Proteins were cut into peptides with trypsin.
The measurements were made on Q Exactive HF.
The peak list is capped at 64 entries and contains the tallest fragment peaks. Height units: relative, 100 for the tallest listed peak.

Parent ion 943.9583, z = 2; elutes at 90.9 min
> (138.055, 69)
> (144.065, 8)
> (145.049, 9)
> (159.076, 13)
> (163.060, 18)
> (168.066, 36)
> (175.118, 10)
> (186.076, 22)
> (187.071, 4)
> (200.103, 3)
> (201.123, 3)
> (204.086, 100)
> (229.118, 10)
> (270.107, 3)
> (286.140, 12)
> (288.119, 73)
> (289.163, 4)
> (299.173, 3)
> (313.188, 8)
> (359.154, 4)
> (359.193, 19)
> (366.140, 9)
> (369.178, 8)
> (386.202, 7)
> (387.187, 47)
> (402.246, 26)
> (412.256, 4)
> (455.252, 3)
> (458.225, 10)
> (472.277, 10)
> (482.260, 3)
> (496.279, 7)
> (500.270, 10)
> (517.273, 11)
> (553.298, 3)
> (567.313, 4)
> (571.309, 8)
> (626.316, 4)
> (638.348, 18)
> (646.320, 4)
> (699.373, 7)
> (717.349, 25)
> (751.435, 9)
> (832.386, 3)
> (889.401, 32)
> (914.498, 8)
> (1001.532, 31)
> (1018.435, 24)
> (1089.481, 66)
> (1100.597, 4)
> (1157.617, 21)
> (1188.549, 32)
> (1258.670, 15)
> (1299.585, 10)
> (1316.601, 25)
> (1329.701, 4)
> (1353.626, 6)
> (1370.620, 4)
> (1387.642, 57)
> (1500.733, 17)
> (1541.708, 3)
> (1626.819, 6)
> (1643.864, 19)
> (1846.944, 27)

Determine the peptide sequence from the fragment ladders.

The 2+ precursor at m/z 943.9583 corresponds to a neutral mass of 1885.902 Da.

The y ladder begins at 19.018 (water plus a proton) and is read from the C-terminus:
y1 175.118: +156.100 = R
y2 289.163: +114.045 = N
y3 402.246: +113.083 = L/I
y4 517.273: +115.027 = D
y5 646.320: +129.047 = E
y6 717.349: +71.029 = A
y7 832.386: +115.037 = D
y8 889.401: +57.015 = G
y9 1018.435: +129.034 = E
y10 1089.481: +71.046 = A
y11 1188.549: +99.068 = V
y12 1316.601: +128.052 = Q
y13 1387.642: +71.041 = A
y14 1500.733: +113.091 = L/I
What is left from the last y ion to MH+: 386.18 = an unresolved gap

Take a proton (1.007) as the start and read the b series from the N-terminus:
b2 159.076: +158.069 = tentatively A + S, or G + T, order unknown
b3 288.119: +129.043 = E
b4 387.187: +99.068 = V
b5 500.270: +113.083 = L/I
b6 571.309: +71.039 = A
b7 699.373: +128.064 = Q

Combined: [158.069]EVLAQVAEGDAEDLNR. These steps give only the mass of each gap. L is written for L/I.

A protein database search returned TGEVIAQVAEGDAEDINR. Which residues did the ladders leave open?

158.069 = TG (calculated 158.069)
Its calculated mass is 1885.902 Da, and the precursor gives 1885.902.

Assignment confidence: confident, 99%
Fragment assignments: {"b3": 288.119, "y10": 1089.481, "y13": 1387.642, "b4": 387.187, "y11": 1188.549, "y8": 889.401, "y3": 402.246, "y12": 1316.601, "y6": 717.349, "y9": 1018.435, "a4": 359.193, "y14": 1500.733, "b2": 159.076, "GEV internal": 286.140, "y4": 517.273, "y1": 175.118, "b5": 500.270, "EV internal": 229.118, "a5": 472.277, "y12-NH3": 1299.585, "IAQ internal": 313.188, "b4-H2O": 369.178, "b6": 571.309, "b7": 699.373, "b14-NH3": 1353.626, "VIAQ internal": 412.256, "y5": 646.320, "GE internal": 187.071, "y2": 289.163, "b5-H2O": 482.260, "y7": 832.386, "EV-CO internal": 201.123, "b6-H2O": 553.298, "b3-H2O": 270.107, "AQV internal": 299.173, "AQ internal": 200.103}